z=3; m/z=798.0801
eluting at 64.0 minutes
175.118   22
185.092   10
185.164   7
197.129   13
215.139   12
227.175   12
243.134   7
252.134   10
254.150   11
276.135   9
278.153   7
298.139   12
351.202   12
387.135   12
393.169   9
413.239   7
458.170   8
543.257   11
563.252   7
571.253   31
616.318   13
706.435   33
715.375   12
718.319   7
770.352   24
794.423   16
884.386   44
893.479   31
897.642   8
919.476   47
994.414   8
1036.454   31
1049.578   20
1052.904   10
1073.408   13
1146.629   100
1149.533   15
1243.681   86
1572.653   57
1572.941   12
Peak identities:
1146.63 y(11)
1243.68 y(12)
1036.45 b(9)
893.48 y(8)
175.12 y(1)
1049.58 y(10)
794.42 y(7)
1149.53 b(10)
351.20 int PPGV
254.15 int PGV
252.13 int PPG
563.25 b(5)
Interpretation: EHPAQMNLDLPPGVVFTNLSGR [90%]
PTMs: none
Calculated monoisotopic mass: 2391.2005 Da
Precursor mass error: +7.5 ppm
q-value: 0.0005
Protein match: Putative growth factor receptor-bound protein (G4VQT2)
Position in protein: 204-225
Species: Schistosoma mansoni
Order taken from the database: E1-Q5, M6-D9, G13-V14, F16-G21

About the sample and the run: In terms of species, the sample is from Schistosoma mansoni. Peptides were generated by digestion with trypsin.